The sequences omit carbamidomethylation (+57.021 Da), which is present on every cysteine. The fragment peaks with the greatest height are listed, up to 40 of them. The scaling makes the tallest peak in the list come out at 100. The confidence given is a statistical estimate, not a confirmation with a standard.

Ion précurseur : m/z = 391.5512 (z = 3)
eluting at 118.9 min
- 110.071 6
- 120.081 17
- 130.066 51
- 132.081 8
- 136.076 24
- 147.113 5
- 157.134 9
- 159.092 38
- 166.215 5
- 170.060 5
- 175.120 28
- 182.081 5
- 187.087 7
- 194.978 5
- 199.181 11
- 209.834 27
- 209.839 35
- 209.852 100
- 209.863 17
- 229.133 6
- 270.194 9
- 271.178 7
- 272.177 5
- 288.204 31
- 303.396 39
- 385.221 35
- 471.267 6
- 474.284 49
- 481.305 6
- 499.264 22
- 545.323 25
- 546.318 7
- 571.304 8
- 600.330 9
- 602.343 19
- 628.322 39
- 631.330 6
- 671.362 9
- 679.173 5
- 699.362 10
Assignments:
175.12: y1
288.20: y2
474.28: y3
545.32: y4
602.34: y5
270.19: b2
385.22: b3
571.30: b4
628.32: b5
699.36: b6
271.18: y2-NH3
229.13: y3-NH3^2+
600.33: a5
671.36: a6
159.09: Imm-W
Leading candidate: RLDWGAWIR
P(correct): 99%
Mods: none
Theoretical neutral mass: 1171.6251 Da
Mass error: +5.7 ppm
Intensity explained: 43%
Cleavages seen: 7 of 8
Species: Drosophila melanogaster

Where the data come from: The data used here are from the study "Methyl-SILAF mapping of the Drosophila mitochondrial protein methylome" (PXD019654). The biological source of the sample is Drosophila melanogaster. Protein cleavage by trypsin. Fragment ions were generated by HCD.